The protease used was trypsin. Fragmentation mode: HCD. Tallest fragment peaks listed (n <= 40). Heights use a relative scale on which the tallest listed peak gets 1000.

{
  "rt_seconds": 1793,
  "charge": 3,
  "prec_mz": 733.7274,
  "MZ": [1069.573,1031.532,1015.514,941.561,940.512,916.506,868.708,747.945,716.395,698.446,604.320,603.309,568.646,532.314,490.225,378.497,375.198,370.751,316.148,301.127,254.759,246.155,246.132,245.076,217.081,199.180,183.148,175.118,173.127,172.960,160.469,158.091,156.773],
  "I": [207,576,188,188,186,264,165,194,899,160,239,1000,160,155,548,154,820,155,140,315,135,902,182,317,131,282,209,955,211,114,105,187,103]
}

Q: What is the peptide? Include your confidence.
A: KLHYALVDEVDSILIDEAR
Match confidence: near certain, 99%

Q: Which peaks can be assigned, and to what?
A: y1+ = 175.118 | y2+ = 246.155 | y3+ = 375.198 | y4+ = 490.225 | y5+ = 603.309 | y6+ = 716.395 | y8+ = 916.506 | y9+ = 1031.532 | b8+ = 940.512 | b9+ = 1069.573 | y1-NH3+ = 158.091 | internal-DE-CO = 217.081 | internal-DE = 245.076 | internal-HY = 301.127 | internal-DSI = 316.148

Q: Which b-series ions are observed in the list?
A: b8 and b9.

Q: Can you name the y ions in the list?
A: y1, y2, y3, y4, y5, y6, y8 and y9.

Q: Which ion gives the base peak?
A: Ion: y5+. m/z: 603.309. Corresponds to the last 5 residues (IDEAR), charge 1+.